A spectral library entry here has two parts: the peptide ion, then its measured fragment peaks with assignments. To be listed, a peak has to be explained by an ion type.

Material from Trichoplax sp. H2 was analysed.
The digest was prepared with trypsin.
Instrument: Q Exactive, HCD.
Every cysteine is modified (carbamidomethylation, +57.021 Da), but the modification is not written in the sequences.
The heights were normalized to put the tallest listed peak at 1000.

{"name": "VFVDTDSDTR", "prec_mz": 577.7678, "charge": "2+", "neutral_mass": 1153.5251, "mzs": [120.081,175.119,219.149,247.143,276.166,478.225,694.298,809.324,908.395], "intensities": [1000,222,846,691,365,48,191,324,250], "ann": ["imm(F)","y1","a2","b2","y2","y4","y6","y7","y8"]}
Confidence: 0.99